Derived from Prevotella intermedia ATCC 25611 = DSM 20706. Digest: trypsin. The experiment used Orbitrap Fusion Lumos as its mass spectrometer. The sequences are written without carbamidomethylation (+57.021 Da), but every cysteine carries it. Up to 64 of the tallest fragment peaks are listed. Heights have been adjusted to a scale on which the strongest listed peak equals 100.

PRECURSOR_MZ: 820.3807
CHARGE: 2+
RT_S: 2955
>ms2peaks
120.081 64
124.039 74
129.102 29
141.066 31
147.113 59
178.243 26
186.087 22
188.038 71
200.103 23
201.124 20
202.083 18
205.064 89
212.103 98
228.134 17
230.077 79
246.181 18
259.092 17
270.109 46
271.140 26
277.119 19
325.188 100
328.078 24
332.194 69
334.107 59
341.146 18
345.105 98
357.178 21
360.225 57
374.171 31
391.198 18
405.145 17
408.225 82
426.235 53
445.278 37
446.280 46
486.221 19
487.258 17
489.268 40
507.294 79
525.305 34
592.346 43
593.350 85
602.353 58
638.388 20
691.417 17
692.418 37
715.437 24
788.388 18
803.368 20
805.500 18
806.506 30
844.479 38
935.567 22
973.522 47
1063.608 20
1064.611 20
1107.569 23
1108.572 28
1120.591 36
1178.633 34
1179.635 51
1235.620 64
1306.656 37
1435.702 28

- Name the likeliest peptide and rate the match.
  GM(ox)EADFEEILENVK
Chance of being right: 99%
Competing matches: none in contention

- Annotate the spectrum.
  120.08 -> imm(F); 129.10 -> y1-H2O; 141.07 -> b2-CH4SO; 147.11 -> y1; 205.06 -> b2; 246.18 -> y2; 270.11 -> b3-CH4SO; 334.11 -> b3; 341.15 -> b4-CH4SO; 357.18 -> LEN internal; 360.23 -> y3; 405.15 -> b4; 489.27 -> y4; 602.35 -> y5; 715.44 -> y6; 788.39 -> precursor-CH4SO²⁺; 844.48 -> y7; 973.52 -> y8; 1120.59 -> y9; 1235.62 -> y10; 1306.66 -> y11; 1435.70 -> y12

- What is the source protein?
  Cytidylate kinase (cmk, A0A2M8TQ94), residues 170 to 183.

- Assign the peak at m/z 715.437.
  Ion y6 is the peak at m/z 715.437: the last 6 residues (ILENVK), charge 1+.

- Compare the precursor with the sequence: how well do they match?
  Theoretical m/z 820.3796; mass error +1.3 ppm.

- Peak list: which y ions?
  y1, y2, y3, y4, y5, y6, y7, y8, y9, y10, y11 and y12.